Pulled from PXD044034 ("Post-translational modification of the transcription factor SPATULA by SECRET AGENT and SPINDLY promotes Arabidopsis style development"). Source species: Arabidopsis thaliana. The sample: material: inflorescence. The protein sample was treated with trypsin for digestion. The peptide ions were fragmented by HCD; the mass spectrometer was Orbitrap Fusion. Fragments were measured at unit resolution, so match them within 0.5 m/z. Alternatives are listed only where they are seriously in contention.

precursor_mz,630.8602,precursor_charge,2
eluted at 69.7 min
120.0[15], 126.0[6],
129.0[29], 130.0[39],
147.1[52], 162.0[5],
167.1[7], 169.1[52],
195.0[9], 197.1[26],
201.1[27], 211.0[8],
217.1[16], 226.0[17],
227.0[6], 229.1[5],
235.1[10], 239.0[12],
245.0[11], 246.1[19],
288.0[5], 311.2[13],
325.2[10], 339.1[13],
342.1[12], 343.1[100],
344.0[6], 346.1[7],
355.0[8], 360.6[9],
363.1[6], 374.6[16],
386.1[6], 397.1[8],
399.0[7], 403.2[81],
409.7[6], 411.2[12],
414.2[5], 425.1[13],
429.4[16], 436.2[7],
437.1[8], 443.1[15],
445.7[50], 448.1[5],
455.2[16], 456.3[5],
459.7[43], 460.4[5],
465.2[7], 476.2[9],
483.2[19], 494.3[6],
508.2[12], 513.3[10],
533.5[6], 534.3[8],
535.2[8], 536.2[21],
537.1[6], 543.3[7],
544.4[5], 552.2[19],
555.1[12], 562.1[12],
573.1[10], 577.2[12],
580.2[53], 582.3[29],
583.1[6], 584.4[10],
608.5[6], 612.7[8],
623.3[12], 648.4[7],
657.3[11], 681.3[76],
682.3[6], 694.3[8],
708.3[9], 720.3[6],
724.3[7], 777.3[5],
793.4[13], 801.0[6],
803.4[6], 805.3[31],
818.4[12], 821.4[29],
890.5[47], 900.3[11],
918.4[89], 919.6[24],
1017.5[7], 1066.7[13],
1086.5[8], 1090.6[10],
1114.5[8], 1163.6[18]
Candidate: PPFTHPAGLPVK
Est. probability: 99%
Molecular formula: C61H93N15O14; Monoisotopic mass: 1259.7026 Da; Error: +2.5 ppm; Explained intensity: 53%; Backbone bonds with an ion: 11 of 11; Neutral mass: 1259.706 Da; Termini: one end was not made by the enzyme; Residues whose order the peaks leave open: none
Peak labels:
y1: 147.1
y2: 246.1
y3: 343.1
y4: 456.3
y5: 513.3
y6: 584.4
y7: 681.3
y8: 818.4
y8^2: 409.7
y9^2: 460.4
y10: 1066.7
y11: 1163.6
y11^2: 582.3
b2: 195.0
b3: 342.1
b4: 443.1
b5: 580.2
b6^2: 339.1
b8: 805.3
b8^2: 403.2
b9: 918.4
b9^2: 459.7
b11: 1114.5
y1-H2O: 129.0
y1-NH3: 130.0
y2-NH3: 229.1
y3-H2O: 325.2
b4-H2O: 425.1
b5-H2O: 562.1
b9-H2O: 900.3
a2: 167.1
a5: 552.2
a7: 720.3
a11: 1086.5
imm F: 120.0
y7 M+1: 682.3